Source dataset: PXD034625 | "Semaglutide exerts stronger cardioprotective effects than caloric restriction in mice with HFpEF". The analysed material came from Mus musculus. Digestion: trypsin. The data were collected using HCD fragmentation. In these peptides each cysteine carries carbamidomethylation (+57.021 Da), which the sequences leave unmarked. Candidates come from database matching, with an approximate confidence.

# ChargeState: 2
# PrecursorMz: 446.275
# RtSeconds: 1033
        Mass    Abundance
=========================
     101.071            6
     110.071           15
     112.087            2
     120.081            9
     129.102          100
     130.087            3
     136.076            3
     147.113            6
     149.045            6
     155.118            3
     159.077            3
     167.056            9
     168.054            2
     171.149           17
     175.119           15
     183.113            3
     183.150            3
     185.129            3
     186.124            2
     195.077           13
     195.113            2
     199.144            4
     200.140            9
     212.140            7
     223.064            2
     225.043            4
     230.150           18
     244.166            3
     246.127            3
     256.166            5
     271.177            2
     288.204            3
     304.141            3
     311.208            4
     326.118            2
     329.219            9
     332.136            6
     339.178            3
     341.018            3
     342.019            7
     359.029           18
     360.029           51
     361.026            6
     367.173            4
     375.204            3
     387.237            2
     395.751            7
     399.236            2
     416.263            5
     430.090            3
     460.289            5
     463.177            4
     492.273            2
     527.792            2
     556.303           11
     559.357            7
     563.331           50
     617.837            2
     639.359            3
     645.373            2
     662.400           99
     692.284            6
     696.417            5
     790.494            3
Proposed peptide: TKVFQLR
Certainty: 99%
Elemental formula: C41H70N12O10
Backbone bonds with an ion: 6 of 6
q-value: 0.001
Precursor neutral mass: 890.535 Da
Fragment ions: 662.400 [y5]; 563.331 [y4]; 230.150 [b2]; 175.119 [y1]; 120.081 [immonium F]; 329.219 [b3]; 395.751 [y6(2+)]; 212.140 [b2-H2O]; 101.071 [immonium Q]; 416.263 [y3]; 311.208 [b3-H2O]; 790.494 [y6]; 375.204 [internal VFQ]; 288.204 [y2]; 271.177 [y2-NH3]; 645.373 [y5-NH3]; 399.236 [y3-NH3]; 387.237 [y6-NH3(2+)]; 112.087 [immonium R-NH3]